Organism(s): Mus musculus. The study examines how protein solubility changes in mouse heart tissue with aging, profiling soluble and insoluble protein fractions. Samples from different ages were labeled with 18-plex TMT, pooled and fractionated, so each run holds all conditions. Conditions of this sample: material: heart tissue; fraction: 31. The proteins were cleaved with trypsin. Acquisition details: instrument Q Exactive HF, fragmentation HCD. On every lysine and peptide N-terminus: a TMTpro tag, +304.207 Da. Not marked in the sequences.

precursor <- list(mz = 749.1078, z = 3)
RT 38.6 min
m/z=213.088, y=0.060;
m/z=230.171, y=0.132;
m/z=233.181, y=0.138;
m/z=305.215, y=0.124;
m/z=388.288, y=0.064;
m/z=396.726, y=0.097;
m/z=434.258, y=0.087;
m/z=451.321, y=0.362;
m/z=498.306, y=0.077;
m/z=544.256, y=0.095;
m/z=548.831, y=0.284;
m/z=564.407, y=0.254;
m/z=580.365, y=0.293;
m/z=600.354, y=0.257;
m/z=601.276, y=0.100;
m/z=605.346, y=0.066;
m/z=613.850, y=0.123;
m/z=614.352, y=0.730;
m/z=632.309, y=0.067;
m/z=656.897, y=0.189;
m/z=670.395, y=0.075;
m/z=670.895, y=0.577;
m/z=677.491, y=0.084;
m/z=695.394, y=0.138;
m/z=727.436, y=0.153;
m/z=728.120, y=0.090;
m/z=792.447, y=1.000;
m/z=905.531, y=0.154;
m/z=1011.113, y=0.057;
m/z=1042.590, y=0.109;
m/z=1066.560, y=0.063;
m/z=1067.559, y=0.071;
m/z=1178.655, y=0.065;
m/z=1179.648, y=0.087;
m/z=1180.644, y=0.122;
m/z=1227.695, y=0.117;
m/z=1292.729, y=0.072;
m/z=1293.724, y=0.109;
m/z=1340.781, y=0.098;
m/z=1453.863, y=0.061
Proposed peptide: EKETMIIPDEK [99%]
PTMs: only the fixed ones | Share of listed intensity explained: 65% | Bonds covered: 9 of 10 | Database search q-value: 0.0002 | Source protein: Mimecan (Ogn, Q62000) | Taxon: Mus musculus | Order not shown by the fragments: K2-E3
Matched peaks:
y1	451.321
y2	580.365
y3	695.394
y4	792.447
y4(2+)	396.726
y5	905.531
b1	434.258
b3(2+)	498.306
b4(2+)	548.831
b5	1227.695
b5(2+)	614.352
b6	1340.781
b6(2+)	670.895
b7	1453.863
b7(2+)	727.436
b5-H2O(2+)	605.346
internal PD	213.088
cleaved tag	305.215